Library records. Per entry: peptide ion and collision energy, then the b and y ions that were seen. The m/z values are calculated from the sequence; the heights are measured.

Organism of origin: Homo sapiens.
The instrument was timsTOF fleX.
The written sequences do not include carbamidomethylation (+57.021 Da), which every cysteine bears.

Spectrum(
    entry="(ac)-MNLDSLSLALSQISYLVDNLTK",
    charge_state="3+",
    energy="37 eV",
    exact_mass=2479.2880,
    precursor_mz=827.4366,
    ms2={248.160: (32, "y2"), 288.101: (23, "b2"), 361.245: (33, "y3"), 401.185: (56, "b3"), 475.287: (22, "y4"), 516.212: (17, "b4"), 526.785: (29, "y9(2+)"), 583.327: (25, "y10(2+)"), 590.314: (63, "y5"), 603.244: (36, "b5"), 689.383: (100, "y6"), 690.872: (26, "y12(2+)"), 716.328: (28, "b6"), 747.414: (10, "y13(2+)"), 802.467: (83, "y7"), 803.360: (4, "b7"), 839.475: (28, "y15(2+)"), 882.991: (18, "y16(2+)"), 916.444: (25, "b8"), 939.533: (20, "y17(2+)"), 965.530: (23, "y8"), 987.482: (47, "b9"), 1040.562: (8, "y19(2+)"), 1052.562: (70, "y9"), 1097.104: (26, "y20(2+)"), 1100.566: (27, "b10"), 1165.646: (18, "y10"), 1187.598: (15, "b11"), 1293.705: (20, "y11"), 1380.737: (14, "y12"), 1493.821: (21, "y13"), 1515.772: (17, "b14"), 1564.858: (9, "y14")}
)

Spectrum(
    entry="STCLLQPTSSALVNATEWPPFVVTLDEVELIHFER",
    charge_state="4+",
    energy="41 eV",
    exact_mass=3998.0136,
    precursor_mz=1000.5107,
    ms2={349.118: (20, "b3"), 462.202: (74, "b4"), 575.286: (39, "b5"), 586.309: (8, "y9(2+)"), 588.289: (69, "y4"), 643.822: (82, "y10(2+)"), 701.373: (36, "y5"), 703.344: (37, "b6"), 814.457: (36, "y6"), 901.445: (24, "b8"), 923.491: (37, "y15(2+)"), 943.500: (30, "y7"), 1020.544: (100, "y17(2+)"), 1075.509: (18, "b10"), 1113.583: (46, "y18(2+)"), 1146.546: (56, "b11"), 1178.105: (97, "y19(2+)"), 1228.628: (77, "y20(2+)"), 1259.630: (31, "b12"), 1264.147: (58, "y21(2+)"), 1321.168: (64, "y22(2+)"), 1370.703: (34, "y23(2+)"), 1500.769: (24, "y12")}
)

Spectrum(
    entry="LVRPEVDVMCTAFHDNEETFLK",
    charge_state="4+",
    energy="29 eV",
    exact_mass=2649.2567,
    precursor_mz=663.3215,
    ms2={369.261: (33, "b3"), 405.229: (41, "b7(2+)"), 407.265: (19, "y3"), 454.764: (42, "b8(2+)"), 595.356: (31, "b5"), 600.299: (59, "b10(2+)"), 640.301: (40, "y10(2+)"), 675.820: (28, "y11(2+)"), 694.425: (24, "b6"), 726.344: (29, "y12(2+)"), 766.398: (34, "y6"), 806.359: (100, "y13(2+)"), 809.452: (59, "b7"), 871.879: (62, "y14(2+)"), 880.441: (23, "y7"), 908.520: (35, "b8"), 921.413: (29, "y15(2+)"), 995.468: (25, "y8"), 1039.560: (21, "b9"), 1132.527: (15, "y9")}
)

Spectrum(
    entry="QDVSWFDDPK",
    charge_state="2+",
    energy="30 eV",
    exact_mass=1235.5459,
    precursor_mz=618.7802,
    ms2={244.093: (42, "b2"), 244.166: (56, "y2"), 343.161: (64, "b3"), 359.193: (46, "y3"), 474.219: (51, "y4"), 616.273: (27, "b5"), 621.288: (100, "y5"), 763.341: (66, "b6"), 807.367: (41, "y6"), 878.368: (55, "b7"), 894.399: (91, "y7"), 993.468: (75, "y8"), 1108.495: (69, "y9")}
)

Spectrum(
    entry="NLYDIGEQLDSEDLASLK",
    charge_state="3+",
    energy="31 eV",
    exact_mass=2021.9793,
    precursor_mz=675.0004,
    ms2={347.229: (35, "y3"), 391.198: (26, "b3"), 418.266: (45, "y4"), 431.729: (53, "y8(2+)"), 489.243: (80, "y9(2+)"), 506.225: (44, "b4"), 531.350: (49, "y5"), 545.785: (78, "y10(2+)"), 609.814: (100, "y11(2+)"), 619.309: (65, "b5"), 646.377: (49, "y6"), 676.330: (57, "b6"), 759.388: (59, "y14(2+)"), 775.420: (59, "y7"), 805.373: (61, "b7"), 816.902: (8, "y15(2+)"), 862.452: (68, "y8"), 898.433: (69, "y16(2+)"), 933.431: (47, "b8"), 977.479: (56, "y9"), 1046.515: (38, "b9"), 1090.563: (53, "y10"), 1161.542: (17, "b10"), 1218.621: (23, "y11")}
)

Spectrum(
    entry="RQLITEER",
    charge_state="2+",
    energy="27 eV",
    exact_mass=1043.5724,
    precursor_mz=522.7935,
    ms2={304.162: (75, "y2"), 511.335: (46, "b4"), 534.252: (26, "y4"), 612.383: (25, "b5"), 647.336: (10, "y5"), 741.425: (62, "b6"), 760.420: (65, "y6"), 870.468: (100, "b7")}
)

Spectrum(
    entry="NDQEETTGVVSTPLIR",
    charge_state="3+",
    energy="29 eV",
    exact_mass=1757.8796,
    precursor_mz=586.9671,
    ms2={230.077: (37, "b2"), 249.674: (32, "y4(2+)"), 358.136: (37, "b3"), 401.287: (30, "y3"), 487.178: (36, "b4"), 498.340: (27, "y4"), 599.388: (87, "y5"), 616.221: (41, "b5"), 686.420: (56, "y6"), 717.269: (22, "b6"), 765.412: (33, "y14(2+)"), 785.488: (100, "y7"), 818.316: (4, "b7"), 875.338: (53, "b8"), 884.556: (39, "y8"), 941.578: (11, "y9"), 974.406: (24, "b9"), 1042.625: (27, "y10"), 1073.475: (35, "b10"), 1160.507: (22, "b11")}
)

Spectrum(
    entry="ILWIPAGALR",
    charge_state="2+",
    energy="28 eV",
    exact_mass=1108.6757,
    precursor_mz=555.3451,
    ms2={227.175: (11, "b2"), 359.240: (14, "y3"), 413.255: (35, "b3"), 416.262: (13, "y4"), 487.299: (15, "y5"), 526.339: (18, "b4"), 584.352: (100, "y6"), 623.392: (11, "b5"), 697.436: (33, "y7"), 822.487: (12, "b8"), 883.515: (47, "y8"), 996.599: (15, "y9")}
)

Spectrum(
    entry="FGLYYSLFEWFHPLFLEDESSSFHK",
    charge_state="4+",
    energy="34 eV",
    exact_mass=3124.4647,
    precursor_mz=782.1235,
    ms2={318.181: (60, "b3"), 411.193: (45, "y7(2+)"), 468.707: (47, "y8(2+)"), 481.245: (34, "b4"), 518.272: (35, "y4"), 533.228: (48, "y9(2+)"), 589.770: (31, "y10(2+)"), 605.304: (39, "y5"), 644.308: (59, "b5"), 692.336: (45, "y6"), 731.340: (82, "b6"), 768.372: (100, "y13(2+)"), 795.874: (71, "b12(2+)"), 821.379: (9, "y7"), 836.902: (25, "y14(2+)"), 844.401: (13, "b13(2+)"), 844.424: (25, "b7"), 900.943: (24, "b14(2+)"), 910.436: (57, "y15(2+)"), 936.406: (58, "y8"), 974.477: (36, "b15(2+)"), 1003.476: (47, "y16(2+)"), 1031.019: (34, "b16(2+)"), 1065.448: (32, "y9"), 1067.997: (30, "y17(2+)"), 1120.535: (25, "b9"), 1141.531: (36, "y18(2+)"), 1153.054: (29, "b18(2+)"), 1178.532: (25, "y10"), 1198.073: (61, "y19(2+)"), 1217.575: (33, "b19(2+)"), 1241.589: (47, "y20(2+)"), 1323.121: (18, "y21(2+)"), 1325.601: (24, "y11"), 1535.738: (31, "y13")}
)

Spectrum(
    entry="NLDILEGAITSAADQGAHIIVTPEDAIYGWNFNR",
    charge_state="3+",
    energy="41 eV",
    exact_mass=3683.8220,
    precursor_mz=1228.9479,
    ms2={289.162: (56, "y2"), 456.245: (33, "b4"), 550.273: (100, "y4"), 569.329: (48, "b5"), 698.372: (88, "b6"), 736.353: (18, "y5"), 741.344: (52, "y12(2+)"), 791.868: (56, "y13(2+)"), 793.374: (59, "y6"), 826.430: (46, "b8"), 939.515: (26, "b9"), 945.981: (53, "b19(2+)"), 956.437: (52, "y7"), 1052.058: (50, "b21(2+)"), 1069.521: (45, "y8"), 1102.582: (75, "b22(2+)"), 1127.594: (91, "b11"), 1198.631: (60, "b12"), 1244.106: (78, "y22(2+)"), 1279.625: (81, "y23(2+)"), 1323.141: (44, "y24(2+)"), 1430.207: (41, "y26(2+)"), 1446.735: (20, "b28(2+)"), 1465.725: (56, "y27(2+)"), 1481.681: (33, "y12"), 1582.729: (37, "y13")}
)

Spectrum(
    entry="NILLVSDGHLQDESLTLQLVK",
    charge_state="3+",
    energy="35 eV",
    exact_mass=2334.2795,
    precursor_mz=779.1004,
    ms2={228.134: (87, "b2"), 341.218: (81, "b3"), 454.302: (43, "b4"), 600.408: (54, "y5"), 640.403: (46, "b6"), 701.456: (34, "y6"), 790.936: (61, "y14(2+)"), 848.449: (49, "y15(2+)"), 868.447: (58, "b16(2+)"), 891.965: (50, "y16(2+)"), 901.572: (46, "y8"), 941.499: (100, "y17(2+)"), 998.042: (54, "y18(2+)"), 1030.614: (16, "y9"), 1054.583: (99, "y19(2+)"), 1145.641: (37, "y10")}
)